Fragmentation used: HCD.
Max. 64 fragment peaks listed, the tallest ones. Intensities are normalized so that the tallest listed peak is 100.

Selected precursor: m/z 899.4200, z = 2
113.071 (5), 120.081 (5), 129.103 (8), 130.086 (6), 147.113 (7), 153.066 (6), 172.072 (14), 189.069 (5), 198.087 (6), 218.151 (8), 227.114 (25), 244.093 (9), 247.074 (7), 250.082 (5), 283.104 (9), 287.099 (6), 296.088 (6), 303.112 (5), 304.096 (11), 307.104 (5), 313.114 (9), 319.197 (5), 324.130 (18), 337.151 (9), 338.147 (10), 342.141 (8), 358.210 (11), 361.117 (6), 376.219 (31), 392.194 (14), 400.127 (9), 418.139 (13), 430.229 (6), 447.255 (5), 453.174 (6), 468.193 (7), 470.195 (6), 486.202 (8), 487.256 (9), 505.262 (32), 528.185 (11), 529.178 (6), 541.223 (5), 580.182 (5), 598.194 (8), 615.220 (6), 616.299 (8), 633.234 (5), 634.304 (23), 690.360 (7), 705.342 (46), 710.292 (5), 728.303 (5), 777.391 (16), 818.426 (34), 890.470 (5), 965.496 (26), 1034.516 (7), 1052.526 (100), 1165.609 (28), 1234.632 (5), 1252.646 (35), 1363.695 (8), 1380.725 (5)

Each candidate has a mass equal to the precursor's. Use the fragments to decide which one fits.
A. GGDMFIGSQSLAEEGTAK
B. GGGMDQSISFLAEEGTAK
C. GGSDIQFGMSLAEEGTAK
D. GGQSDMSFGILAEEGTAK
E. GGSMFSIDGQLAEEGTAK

Select B (GGGMDQSISFLAEEGTAK).

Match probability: 99%
Assignments: 120.081 [imm. F] | 129.103 [y1-H2O] | 130.086 [y1-NH3] | 147.113 [y1] | 172.072 [b3] | 189.069 [internal-GM] | 218.151 [y2] | 244.093 [internal-DQ] | 247.074 [internal-MD] | 303.112 [b4] | 304.096 [internal-GMD] | 319.197 [y3] | 358.210 [y4-H2O] | 361.117 [internal-GGMD] | 376.219 [y4] | 400.127 [b5-H2O] | 418.139 [b5] | 487.256 [y5-H2O] | 505.262 [y5] | 528.185 [b6-H2O] | 615.220 [b7-H2O] | 616.299 [y6-H2O] | 633.234 [b7] | 634.304 [y6] | 705.342 [y7] | 728.303 [b8-H2O] | 818.426 [y8] | 965.496 [y9] | 1034.516 [y10-H2O] | 1052.526 [y10] | 1165.609 [y11] | 1234.632 [y12-H2O] | 1252.646 [y12]